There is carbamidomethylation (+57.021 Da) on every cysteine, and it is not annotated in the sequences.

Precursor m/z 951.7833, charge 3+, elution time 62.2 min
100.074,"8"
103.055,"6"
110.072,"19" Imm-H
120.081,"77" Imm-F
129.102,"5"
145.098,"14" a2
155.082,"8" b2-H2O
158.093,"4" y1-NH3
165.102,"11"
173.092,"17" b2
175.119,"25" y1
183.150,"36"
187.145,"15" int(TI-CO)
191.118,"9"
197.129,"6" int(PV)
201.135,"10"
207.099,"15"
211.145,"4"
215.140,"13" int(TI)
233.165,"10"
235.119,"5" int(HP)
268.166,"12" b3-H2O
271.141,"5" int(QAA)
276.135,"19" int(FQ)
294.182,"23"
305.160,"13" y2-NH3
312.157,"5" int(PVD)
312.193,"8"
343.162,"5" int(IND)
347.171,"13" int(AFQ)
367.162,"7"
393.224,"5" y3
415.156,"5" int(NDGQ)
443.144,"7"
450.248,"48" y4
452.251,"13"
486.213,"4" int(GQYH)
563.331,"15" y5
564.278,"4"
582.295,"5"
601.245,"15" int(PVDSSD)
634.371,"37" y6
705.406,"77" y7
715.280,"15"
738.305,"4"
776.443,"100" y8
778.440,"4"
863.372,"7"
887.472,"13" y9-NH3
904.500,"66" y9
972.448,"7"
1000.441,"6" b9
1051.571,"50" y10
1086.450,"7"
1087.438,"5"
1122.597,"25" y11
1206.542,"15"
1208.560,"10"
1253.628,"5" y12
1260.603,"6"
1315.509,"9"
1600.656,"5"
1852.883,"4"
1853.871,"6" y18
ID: ATINDGQYHPVDSSDMAFQAAAIGAFR
Chance of being right: 0.99
Mods: none
Calculated mass: 2852.3188 Da
Matched intensity: 73%
Cleavages seen: 13 of 26
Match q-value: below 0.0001
Neutral mass: 2852.328 Da
Residues the ladder does not order: A1-T2, I3-H9, P10-D15, A25-F26

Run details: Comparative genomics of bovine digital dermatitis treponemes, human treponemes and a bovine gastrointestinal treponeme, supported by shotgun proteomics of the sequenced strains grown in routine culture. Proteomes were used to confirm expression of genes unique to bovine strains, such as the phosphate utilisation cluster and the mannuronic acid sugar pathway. Experimental condition: material: cell pellet. The protease here was trypsin. Tandem mass spectra were obtained on Q Exactive.